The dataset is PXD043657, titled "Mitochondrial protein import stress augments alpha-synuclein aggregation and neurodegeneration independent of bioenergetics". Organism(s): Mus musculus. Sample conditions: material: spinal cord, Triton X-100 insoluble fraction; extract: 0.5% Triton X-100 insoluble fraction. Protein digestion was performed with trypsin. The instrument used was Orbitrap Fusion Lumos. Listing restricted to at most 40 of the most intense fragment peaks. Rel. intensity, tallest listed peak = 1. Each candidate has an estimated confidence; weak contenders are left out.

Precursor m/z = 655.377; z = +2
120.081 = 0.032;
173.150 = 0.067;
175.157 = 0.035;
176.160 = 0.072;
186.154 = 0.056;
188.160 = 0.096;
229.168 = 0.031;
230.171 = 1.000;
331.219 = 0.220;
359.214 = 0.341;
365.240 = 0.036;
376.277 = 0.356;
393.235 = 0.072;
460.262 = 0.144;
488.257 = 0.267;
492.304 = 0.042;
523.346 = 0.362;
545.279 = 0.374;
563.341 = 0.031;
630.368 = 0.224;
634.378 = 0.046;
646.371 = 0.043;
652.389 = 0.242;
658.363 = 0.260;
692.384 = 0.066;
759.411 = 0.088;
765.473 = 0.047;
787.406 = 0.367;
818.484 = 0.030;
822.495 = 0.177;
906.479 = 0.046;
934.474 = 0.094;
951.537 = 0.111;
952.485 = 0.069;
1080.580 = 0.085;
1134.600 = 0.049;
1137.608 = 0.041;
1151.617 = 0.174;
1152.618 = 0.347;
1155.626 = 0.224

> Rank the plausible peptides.
1. [TMT6plex]-EEGIEFK[TMT6plex] (almost certain)

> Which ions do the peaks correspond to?
120.081 → imm(F)
230.171 → whole tag
331.219 → a1
359.214 → b1
376.277 → y1
460.262 → a2
488.257 → b2
523.346 → y2
545.279 → b3
630.368 → a4
634.378 → y3-H2O
646.371 → p-H2O^2
652.389 → y3
658.363 → b4
759.411 → a5
765.473 → y4
787.406 → b5
822.495 → y5
906.479 → a6
934.474 → b6
951.537 → y6

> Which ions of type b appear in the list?
b1, b2, b3, b4, b5 and b6.

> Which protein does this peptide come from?
Dihydrolipoyl dehydrogenase, mitochondrial (Dld, O08749), residues 411 to 417.

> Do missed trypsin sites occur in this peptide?
No, none.

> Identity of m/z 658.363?
The peak at m/z 658.363 is assigned to b4, which represents the first 4 residues (EEGI), charge 1+.